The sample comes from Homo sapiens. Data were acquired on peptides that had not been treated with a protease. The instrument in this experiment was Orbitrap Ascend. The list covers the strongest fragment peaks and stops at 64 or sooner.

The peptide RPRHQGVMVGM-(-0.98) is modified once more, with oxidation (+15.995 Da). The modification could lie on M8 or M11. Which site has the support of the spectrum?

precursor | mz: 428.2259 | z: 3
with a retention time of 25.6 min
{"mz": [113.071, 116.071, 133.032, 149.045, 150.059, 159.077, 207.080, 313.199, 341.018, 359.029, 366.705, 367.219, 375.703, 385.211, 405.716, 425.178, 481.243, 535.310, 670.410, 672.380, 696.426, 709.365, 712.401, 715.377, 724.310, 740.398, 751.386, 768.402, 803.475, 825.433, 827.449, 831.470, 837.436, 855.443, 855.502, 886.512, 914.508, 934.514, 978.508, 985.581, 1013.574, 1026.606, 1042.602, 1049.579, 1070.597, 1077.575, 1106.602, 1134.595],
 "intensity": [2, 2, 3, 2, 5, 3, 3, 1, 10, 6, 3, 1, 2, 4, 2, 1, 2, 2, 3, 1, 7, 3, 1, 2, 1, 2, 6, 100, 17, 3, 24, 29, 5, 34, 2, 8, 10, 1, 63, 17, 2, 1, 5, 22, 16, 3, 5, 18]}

b8 at 978.508, b9 at 1077.575 and b10 at 1134.595 can be explained by M8 but not by M11. RPRHQGVM(+15.99)VGM-(-0.98), modified at M8.

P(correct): 90%
Peak identities:
ion	m/z
b6^2+	366.705
b8-NH3^2+	481.243
b6-NH3	715.377
a7	803.475
b7	831.470
b8-CH4SO	914.508
b8	978.508
b9-CH4SO	1013.574
a9	1049.579
b10-CH4SO	1070.597
b9	1077.575
a10	1106.602
b10	1134.595